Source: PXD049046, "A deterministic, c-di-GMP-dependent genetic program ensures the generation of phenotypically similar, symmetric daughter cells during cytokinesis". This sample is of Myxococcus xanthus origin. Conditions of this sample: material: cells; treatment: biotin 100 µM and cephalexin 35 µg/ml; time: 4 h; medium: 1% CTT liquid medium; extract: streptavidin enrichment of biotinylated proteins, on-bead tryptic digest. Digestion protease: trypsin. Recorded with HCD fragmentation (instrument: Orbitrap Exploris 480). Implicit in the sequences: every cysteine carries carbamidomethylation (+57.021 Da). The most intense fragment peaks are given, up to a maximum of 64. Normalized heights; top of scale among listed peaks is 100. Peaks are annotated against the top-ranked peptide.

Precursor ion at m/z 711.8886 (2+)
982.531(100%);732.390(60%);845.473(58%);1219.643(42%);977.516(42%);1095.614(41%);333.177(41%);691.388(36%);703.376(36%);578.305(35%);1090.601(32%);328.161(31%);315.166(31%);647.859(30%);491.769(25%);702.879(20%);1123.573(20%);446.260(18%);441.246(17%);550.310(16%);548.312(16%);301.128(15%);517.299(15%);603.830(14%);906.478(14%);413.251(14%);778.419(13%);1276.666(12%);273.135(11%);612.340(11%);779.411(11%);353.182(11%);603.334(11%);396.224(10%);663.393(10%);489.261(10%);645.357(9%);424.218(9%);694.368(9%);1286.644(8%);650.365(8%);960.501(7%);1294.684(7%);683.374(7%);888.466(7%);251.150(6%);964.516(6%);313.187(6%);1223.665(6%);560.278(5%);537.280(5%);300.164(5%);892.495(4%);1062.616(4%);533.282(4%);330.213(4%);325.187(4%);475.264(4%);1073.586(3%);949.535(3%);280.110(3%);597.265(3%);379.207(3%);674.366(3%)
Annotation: y3 +EGK 333.18, y4 +L 446.26, y5 +A 517.30, y6 +Q 645.36, y7 +S 732.39, y8 +L 845.47, y9 +H 982.53, y9++ 491.77, y10 +L 1095.61, y10++ 548.31, y11 +Q 1223.67, y11++ 612.34, y12++ +A 647.86, y13++ +A 683.37, b4 328.16, b5 +L 441.25, b6 +H 578.31, b7 +L 691.39, b8 +S 778.42, b9 +Q 906.48, b10 +A 977.52, b10++ 489.26, b11 +L 1090.60, b12 +E 1219.64, b13 +G 1276.67, y3-H2O 315.17, y9-H2O 964.52, y11-H2O++ 603.33, y11-NH3++ 603.83, b5-NH3 424.22, b7-NH3 674.37, b9-H2O 888.47, a4 300.16, a5 413.25, a6 550.31, a7 663.39, precursor-H2O++ 702.88, precursor-NH3++ 703.38, int. LH 251.15, int. AQL 313.19, int. QLH 379.21
Proposed sequence: GAAQLHLSQALEGK, 99%
Modified residues: none
Calculated monoisotopic mass: 1421.7627 Da
Precursor mass error: -0.0 ppm
Bond coverage: 13 of 13
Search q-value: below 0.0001